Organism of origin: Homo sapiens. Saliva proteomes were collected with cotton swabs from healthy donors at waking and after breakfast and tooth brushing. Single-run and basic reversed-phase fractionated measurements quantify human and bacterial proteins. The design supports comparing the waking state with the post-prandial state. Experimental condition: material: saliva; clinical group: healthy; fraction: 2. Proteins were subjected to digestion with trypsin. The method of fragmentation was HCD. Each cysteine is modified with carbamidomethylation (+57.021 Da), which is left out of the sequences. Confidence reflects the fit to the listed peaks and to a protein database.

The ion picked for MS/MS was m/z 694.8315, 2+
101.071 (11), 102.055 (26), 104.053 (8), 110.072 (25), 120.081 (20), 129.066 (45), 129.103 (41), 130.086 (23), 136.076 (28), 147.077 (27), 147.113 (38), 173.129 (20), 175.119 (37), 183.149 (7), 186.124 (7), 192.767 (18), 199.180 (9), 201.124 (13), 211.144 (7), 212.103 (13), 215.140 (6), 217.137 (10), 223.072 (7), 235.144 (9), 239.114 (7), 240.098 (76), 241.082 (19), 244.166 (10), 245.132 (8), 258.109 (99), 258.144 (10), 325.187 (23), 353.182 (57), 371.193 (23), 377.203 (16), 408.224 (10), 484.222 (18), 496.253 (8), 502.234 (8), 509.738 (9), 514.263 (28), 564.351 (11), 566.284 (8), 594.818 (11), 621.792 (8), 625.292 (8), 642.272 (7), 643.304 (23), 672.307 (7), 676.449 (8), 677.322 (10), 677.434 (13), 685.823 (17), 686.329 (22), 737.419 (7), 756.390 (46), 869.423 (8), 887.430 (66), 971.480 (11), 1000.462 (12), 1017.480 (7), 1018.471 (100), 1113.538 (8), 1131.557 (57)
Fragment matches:
y(1) +K	147.113
y(3) +TQ[Deamidated]	377.203
y(4) +H	514.263
y(5) +E	643.304
y(6) +L	756.390
y(7) +M	887.430
y(8) +M	1018.471
y(8)(2+)	509.738
y(9) +I	1131.557
y(9)(2+)	566.284
b(2) +EQ	258.109
b(3) +I	371.193
b(4) +M	502.234
y(1)-H2O	129.103
y(1)-NH3	130.086
y(2)-H2O	258.144
y(4)-H2O	496.253
y(5)-H2O	625.292
y(7)-H2O	869.423
y(8)-H2O	1000.462
y(9)-H2O	1113.538
y(10)-NH3(2+)	621.792
b(2)-H2O	240.098
b(2)-NH3	241.082
b(3)-H2O	353.182
b(4)-H2O	484.222
a(1)	102.055
prec-H2O(2+)	685.823
IM-CO internal	217.137
HT internal	239.114
IM internal	245.132
imm. Q	101.071
imm. M	104.053
imm. H	110.072
prec-H2O(2+) isotope	686.329
Best match: EQIMMLEHTQ[Deamidated]K
Posterior probability: 99%
Close rivals: none
Modifications: deamidation on Q10; Formula: C58H97N15O20S2; Calculated mass: 1387.6476 Da; Precursor mass error: +0.6 ppm; Matched intensity: 70%; Protein's organism: Homo sapiens; Neutral mass: 1387.648 Da